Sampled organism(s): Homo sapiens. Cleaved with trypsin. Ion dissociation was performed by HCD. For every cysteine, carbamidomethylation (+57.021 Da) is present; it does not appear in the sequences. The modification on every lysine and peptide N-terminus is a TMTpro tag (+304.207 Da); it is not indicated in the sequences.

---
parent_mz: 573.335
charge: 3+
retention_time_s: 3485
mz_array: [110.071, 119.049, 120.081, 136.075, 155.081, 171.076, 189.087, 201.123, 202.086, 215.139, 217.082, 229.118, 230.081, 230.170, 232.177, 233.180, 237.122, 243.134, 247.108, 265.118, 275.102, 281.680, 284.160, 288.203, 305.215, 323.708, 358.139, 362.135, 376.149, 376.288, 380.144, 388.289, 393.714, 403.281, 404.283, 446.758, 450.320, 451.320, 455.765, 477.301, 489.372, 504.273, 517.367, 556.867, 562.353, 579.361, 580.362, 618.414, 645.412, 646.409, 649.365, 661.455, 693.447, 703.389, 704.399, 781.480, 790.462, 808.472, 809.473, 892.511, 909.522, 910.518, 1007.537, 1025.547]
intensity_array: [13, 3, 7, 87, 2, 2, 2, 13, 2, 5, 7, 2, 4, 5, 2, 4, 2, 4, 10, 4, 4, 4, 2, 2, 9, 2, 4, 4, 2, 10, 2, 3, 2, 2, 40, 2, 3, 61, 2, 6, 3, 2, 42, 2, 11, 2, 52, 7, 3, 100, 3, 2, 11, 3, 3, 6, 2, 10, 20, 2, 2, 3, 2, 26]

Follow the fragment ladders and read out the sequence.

The precursor, m/z 573.335 with charge state 3+, has neutral mass 1716.983 Da.

y-ion series, C-terminus onward, starting at 19.018 (water plus a proton):
y1 451.320: +432.302 = K(+304.21)
y2 580.362: +129.042 = E
y3 693.447: +113.085 = L/I
y4 808.472: +115.025 = D
y5 909.522: +101.050 = T
From: last y ion; to: whole peptide (MH+); difference: 808.47 = an open gap

Here is the b series, read from the N-terminus and starting from a proton (1.007):
b1 404.283: +403.276 = V with the terminal +304.21
b2 517.367: +113.084 = L/I
b3 646.409: +129.042 = E
b4 809.473: +163.064 = Y
b5 910.518: +101.045 = T
b6 1025.547: +115.029 = D
From the last b ion to the whole peptide (MH+ - H2O): 674.43 = an open gap

Match = VIEYTDLEK, mass (calc.) = 1716.979 Da. The masses do not tell L from I, so that choice is not read from the ladders.

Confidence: 99%
Labelled peaks:
  451.320 y1
  580.362 y2
  693.447 y3
  808.472 y4
  909.522 y5
  404.283 b1
  517.367 b2
  646.409 b3
  809.473 b4
  910.518 b5
  1025.547 b6
  562.353 y2-H2O
  281.680 y2-H2O²⁺
  790.462 y4-H2O
  892.511 b5-H2O
  1007.537 b6-H2O
  376.288 a1
  489.372 a2
  618.414 a3
  781.480 a4
  189.087 int TD-CO
  201.123 int DL-CO
  215.139 int IE-CO
  217.082 int TD
  229.118 int DL
  237.122 int YT-CO
  243.134 int IE
  247.108 int YT-H2O
  265.118 int YT
  362.135 int YTD-H2O
  380.144 int YTD
  136.075 immonium Y
  305.215 whole tag